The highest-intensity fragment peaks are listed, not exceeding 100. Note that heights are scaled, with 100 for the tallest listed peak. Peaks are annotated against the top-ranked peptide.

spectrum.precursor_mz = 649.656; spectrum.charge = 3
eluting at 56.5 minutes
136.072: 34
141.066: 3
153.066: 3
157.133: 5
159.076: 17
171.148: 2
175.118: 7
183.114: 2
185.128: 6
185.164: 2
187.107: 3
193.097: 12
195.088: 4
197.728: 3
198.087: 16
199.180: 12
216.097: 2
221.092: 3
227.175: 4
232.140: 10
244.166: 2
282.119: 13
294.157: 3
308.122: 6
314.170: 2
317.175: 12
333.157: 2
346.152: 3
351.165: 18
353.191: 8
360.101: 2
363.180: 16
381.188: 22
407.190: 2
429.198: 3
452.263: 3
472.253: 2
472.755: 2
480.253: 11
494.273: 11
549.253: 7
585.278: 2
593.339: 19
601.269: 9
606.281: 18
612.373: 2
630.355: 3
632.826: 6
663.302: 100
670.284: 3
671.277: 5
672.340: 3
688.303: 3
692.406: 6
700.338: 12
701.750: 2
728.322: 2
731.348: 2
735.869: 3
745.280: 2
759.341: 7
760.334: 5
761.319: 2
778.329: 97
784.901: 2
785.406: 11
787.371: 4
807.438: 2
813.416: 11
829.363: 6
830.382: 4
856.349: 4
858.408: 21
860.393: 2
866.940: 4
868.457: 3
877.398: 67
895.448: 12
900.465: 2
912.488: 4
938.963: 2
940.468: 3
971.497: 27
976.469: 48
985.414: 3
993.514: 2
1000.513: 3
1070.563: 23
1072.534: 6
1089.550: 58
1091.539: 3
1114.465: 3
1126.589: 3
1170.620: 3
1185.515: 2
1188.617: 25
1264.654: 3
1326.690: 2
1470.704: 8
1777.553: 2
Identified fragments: 175.12 = y1 | 232.14 = y2 | 363.18 = y3 | 606.28 = y5 | 663.30 = y6 | 778.33 = y7 | 877.40 = y8 | 976.47 = y9 | 1089.55 = y10 | 1188.62 = y11 | 784.90 = y15++ | 159.08 = b2 | 216.10 = b3 | 759.34 = b8 | 858.41 = b9 | 971.50 = b10 | 1070.56 = b11 | 346.15 = y3-NH3 | 141.07 = b2-H2O | 198.09 = b3-H2O | 731.35 = a8 | 187.11 = int(VS) | 193.10 = int(GY-CO) | 195.09 = int(GH) | 221.09 = int(GY) | 282.12 = int(SGH) | 294.16 = int(GHV) | 308.12 = int(SGY) | 314.17 = int(VVD) | 381.19 = int(VSGH) | 407.19 = int(SGYV)
Sequences that fit:
1. ASGYVSGHVLVVDGGWMGR (0.99)
PTMs: none | Elemental formula: C86H131N25O25S | Matched intensity: 64% | Taxon: Sordaria macrospora | Measured neutral mass: 1945.946 Da | Residues whose order the peaks leave open: A1-S2, V5-H8, G15-W16

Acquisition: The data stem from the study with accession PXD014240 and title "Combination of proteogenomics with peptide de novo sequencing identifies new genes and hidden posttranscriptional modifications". Species: Sordaria macrospora. Sample details: strain: R19027 (wild type); genotype: wild type; genome: PRJNA391581; material: mycelium; time: 7 days; medium: BMM liquid medium; method: trypsin digestion, pH 8. The peptides result from digestion with trypsin.